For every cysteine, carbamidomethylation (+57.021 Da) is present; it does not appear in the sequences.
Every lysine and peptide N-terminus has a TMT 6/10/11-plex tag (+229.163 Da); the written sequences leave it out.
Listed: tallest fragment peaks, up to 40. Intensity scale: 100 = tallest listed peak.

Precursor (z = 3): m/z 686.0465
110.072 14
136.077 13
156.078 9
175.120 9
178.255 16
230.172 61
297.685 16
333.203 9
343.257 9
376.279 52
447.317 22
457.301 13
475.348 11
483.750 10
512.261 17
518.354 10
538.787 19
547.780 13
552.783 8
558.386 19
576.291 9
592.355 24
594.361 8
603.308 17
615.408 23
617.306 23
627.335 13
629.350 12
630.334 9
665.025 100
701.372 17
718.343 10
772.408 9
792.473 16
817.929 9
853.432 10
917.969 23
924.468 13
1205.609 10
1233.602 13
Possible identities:
- INHAADDGAGLSISEK: 0.99
Modified residues: only the fixed ones | Mass error: +8.5 ppm | Explained intensity: 38% | Cleavages seen: 11 of 15 | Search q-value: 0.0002 | Protein: Flagellin (Dhaf_4167, B8FTT3) | Protein positions: 36-51 | Taxon: Desulfitobacterium hafniense | Observed mass: 2055.118 Da | Stretches of unproven order: A5-D7, S12-I13, S14-E15
Matched peaks: 376.279: y1; 592.355: y3; 792.473: y5; 343.257: b1; 457.301: b2; 594.361: b3; 297.685: b3(2+); 333.203: b4(2+); 483.750: b7(2+); 512.261: b8(2+); 547.780: b9(2+); 576.291: b10(2+); 110.072: immonium H; 230.172: tag ion

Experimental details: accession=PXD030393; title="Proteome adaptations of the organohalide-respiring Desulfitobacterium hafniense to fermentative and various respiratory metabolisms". The biological material was derived from Desulfitobacterium hafniense DCB-2. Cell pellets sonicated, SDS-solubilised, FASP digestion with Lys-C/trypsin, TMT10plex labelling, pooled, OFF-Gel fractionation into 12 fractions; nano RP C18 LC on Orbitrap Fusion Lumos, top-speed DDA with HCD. Experimental condition: strain: DCB-2; material: cells; extract: OFF-Gel peptide fraction; fraction: 02. The protease here was trypsin. How were the spectra acquired? On Orbitrap Fusion Lumos, using HCD.